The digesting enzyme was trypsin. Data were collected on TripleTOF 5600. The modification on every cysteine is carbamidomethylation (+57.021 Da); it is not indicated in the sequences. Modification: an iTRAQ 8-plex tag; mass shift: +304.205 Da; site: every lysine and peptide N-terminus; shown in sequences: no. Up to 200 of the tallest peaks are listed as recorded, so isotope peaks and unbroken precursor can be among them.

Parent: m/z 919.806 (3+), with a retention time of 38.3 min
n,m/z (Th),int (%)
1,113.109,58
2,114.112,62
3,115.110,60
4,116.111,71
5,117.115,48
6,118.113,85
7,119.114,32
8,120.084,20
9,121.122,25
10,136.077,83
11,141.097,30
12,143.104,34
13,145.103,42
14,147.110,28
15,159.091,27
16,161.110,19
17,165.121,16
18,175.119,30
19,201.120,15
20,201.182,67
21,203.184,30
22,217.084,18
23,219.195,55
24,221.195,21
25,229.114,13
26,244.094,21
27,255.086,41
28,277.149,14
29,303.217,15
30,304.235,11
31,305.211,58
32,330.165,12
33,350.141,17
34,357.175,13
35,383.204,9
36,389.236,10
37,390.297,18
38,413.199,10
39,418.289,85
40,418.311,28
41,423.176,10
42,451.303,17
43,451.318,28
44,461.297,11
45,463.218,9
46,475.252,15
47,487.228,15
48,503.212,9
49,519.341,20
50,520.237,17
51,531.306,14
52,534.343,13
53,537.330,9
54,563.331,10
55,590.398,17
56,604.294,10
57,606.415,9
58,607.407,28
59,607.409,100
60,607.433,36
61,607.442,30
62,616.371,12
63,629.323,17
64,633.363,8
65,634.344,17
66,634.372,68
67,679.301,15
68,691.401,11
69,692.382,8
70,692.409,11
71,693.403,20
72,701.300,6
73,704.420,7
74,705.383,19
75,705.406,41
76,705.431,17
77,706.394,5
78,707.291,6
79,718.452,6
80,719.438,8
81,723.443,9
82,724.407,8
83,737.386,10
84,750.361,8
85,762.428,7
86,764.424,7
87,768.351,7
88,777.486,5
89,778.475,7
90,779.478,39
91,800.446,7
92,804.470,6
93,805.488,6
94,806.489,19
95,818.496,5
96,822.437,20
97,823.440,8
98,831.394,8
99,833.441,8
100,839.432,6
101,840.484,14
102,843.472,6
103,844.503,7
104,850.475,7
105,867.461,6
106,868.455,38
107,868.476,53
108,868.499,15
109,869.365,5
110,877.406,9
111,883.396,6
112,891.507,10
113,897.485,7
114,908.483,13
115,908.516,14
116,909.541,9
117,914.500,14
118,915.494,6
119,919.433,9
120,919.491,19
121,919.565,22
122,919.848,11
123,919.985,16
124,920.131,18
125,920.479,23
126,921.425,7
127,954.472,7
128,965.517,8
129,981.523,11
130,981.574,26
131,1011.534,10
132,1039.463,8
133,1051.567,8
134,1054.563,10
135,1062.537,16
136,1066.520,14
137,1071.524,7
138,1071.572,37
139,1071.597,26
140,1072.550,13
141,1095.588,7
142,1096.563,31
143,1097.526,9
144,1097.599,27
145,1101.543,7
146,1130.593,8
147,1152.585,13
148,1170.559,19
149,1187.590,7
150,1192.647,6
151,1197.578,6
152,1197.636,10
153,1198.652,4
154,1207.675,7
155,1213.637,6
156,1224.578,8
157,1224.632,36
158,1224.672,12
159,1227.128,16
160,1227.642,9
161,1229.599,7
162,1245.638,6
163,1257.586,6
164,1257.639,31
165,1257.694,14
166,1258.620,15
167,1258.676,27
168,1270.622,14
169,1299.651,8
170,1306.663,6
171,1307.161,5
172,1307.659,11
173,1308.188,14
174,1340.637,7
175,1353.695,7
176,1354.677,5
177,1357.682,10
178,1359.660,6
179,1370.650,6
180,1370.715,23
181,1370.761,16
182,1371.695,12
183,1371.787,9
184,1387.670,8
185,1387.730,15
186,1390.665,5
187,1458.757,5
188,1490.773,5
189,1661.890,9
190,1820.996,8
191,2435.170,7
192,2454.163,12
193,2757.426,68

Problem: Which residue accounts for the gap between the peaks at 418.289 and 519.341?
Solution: The peaks are 101.052 apart, matching threonine (T) with residue mass 101.048.

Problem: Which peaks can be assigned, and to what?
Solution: 175.119: y1 +R, 607.409: y2 +K, 779.478: y4 +GD, 908.516: y5 +E, 1071.572: y6 +Y, 1257.639: y7 +W, 629.323: y7++, 1370.715: y8 +L, 1062.537: y14++, 1170.559: y16++ +TD, 418.289: b1 +I, 519.341: b2 +T, 634.372: b3 +D, 705.406: b4 +A, 868.476: b5 +Y, 981.574: b6 +L, 1096.563: b7 +D, 1224.632: b8 +Q, 1387.730: b9 +Y, 590.398: y2-NH3, 704.420: y3-H2O, 705.431: y3-NH3, 762.428: y4-NH3, 1054.563: y6-NH3, 1353.695: y8-NH3, 822.437: y10-H2O++, 616.371: b3-H2O, 850.475: b5-H2O, 1370.650: b9-NH3, 390.297: a1, 2757.426: prec, 357.175: internal LDQ, 463.218: internal DAYL, 520.237: internal YLDQ, 136.077: Y immonium, 159.091: W immonium, 305.211: intact tag, 113.109: tag reporter, 114.112: tag reporter, 115.110: tag reporter, 116.111: tag reporter, 117.115: tag reporter, 118.113: tag reporter, 119.114: tag reporter, 121.122: tag reporter

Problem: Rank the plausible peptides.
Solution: ITDAYLDQYLWYEGDKR
Certainty: almost certain
Runners-up: none